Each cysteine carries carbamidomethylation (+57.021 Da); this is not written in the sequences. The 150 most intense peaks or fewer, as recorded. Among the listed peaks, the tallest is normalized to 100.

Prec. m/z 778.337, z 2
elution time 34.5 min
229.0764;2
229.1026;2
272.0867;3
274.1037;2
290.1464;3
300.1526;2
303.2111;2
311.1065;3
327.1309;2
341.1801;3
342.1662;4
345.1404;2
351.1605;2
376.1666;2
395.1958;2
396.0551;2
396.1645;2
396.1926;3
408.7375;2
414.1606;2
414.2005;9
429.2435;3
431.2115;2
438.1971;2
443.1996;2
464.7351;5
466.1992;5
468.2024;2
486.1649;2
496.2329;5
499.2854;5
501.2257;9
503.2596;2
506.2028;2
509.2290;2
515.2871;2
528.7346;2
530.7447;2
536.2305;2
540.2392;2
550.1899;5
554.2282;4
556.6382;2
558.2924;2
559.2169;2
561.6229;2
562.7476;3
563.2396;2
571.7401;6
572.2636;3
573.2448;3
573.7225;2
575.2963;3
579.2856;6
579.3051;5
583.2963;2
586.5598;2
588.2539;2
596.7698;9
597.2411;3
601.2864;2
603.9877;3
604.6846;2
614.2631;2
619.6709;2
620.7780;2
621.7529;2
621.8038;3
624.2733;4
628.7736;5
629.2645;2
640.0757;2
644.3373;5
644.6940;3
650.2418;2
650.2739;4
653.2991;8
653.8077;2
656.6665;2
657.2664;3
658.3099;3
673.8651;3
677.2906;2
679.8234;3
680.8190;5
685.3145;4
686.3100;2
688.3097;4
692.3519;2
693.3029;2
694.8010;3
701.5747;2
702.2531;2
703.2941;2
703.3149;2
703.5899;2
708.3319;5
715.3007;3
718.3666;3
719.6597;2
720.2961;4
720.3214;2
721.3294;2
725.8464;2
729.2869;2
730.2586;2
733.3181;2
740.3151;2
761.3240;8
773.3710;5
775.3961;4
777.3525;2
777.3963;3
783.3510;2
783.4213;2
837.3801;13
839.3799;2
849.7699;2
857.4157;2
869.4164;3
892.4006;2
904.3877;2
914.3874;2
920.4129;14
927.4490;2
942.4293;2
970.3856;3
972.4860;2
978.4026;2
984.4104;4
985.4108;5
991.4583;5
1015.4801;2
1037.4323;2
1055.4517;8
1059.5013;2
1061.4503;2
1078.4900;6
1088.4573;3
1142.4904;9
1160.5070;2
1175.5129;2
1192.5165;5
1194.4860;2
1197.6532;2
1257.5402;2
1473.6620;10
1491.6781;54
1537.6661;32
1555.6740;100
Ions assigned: 303.2111 is y2; 579.2856 is y4; 708.3319 is y5; 837.3801 is y6; 984.4104 is y7; 1055.4517 is y8; 1142.4904 is y9; 571.7401 is y9++; 628.7736 is y10++; 685.3145 is y11++; 300.1526 is b3; 414.2005 is b4; 501.2257 is b5; 572.2636 is b6; 644.3373 is y5-CH4SO; 773.3710 is y6-CH4SO; 920.4129 is y7-CH4SO; 1037.4323 is y8-H2O; 562.7476 is y9-H2O++; 563.2396 is y9-NH3++; 1192.5165 is y10-CH4SO; 396.1926 is b4-H2O; 1555.6740 is p
Ranking:
1. DALNSAM(+15.99)EEEM(+15.99)KR [high, 99%]
Calculated mass: 1554.6654 Da; Intensity explained: 34%; Cleavages seen: 9 of 12; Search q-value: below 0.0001; Source protein: Pyruvate dehydrogenase E1 component subunit beta, mitochondrial (pdb1, Q09171); Precursor neutral mass: 1554.659 Da; Residues whose order the peaks leave open: D1-A2, E10-M11, K12-R13

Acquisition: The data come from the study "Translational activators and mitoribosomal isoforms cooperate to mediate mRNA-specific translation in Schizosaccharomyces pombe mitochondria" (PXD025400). Material from Schizosaccharomyces pombe 927 was analysed. The study identifies translational activators (Cbp7, Cbp8) and partners controlling Cytb and Cox1 synthesis in fission yeast mitochondria. cMyc-tagged Cbp7, Mrh5 and Ppr4 were immunoprecipitated from mitochondrial extracts, with an untagged wild type as control, and co-purifying proteins were identified by LC-MS/MS. Sample conditions: material: mitochondria; extract: anti-cMyc immunoprecipitate. Digest: trypsin. Instrument of acquisition: timsTOF Pro.